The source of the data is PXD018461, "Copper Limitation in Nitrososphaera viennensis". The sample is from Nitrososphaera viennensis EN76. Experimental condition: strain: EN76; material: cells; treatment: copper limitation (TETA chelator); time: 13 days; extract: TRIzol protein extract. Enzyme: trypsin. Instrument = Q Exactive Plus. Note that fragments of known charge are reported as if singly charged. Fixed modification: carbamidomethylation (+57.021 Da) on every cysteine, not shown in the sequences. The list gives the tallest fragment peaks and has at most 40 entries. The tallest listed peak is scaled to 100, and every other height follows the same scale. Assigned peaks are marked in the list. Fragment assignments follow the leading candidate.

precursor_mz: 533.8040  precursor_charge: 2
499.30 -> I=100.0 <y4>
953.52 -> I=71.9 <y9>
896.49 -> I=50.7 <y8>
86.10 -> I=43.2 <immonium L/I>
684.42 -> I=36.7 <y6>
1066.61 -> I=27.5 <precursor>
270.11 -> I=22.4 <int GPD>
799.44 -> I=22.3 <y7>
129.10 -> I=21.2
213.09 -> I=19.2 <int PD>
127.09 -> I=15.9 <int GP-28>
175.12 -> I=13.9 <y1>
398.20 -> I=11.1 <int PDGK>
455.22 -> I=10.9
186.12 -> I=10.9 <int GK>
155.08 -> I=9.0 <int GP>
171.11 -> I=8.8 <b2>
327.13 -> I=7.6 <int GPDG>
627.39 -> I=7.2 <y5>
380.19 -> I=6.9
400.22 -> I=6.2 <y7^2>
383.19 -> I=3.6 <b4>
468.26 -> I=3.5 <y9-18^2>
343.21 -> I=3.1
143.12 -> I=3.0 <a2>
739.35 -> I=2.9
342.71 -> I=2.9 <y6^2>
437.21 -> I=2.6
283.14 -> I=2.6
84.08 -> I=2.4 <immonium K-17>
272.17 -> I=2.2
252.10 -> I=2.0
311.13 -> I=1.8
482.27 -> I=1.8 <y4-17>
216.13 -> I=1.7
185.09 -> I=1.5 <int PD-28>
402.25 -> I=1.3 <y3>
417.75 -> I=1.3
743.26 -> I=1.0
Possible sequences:
* IGPDGKPQVR [0.99]
Formula: C46H79N15O14
Calculated mass: 1065.5931 Da
Cleavages seen: 8 of 9
Source protein: Heat shock protein Hsp20 (hsp20-4, A0A060HNB5)
Position in protein: 72-81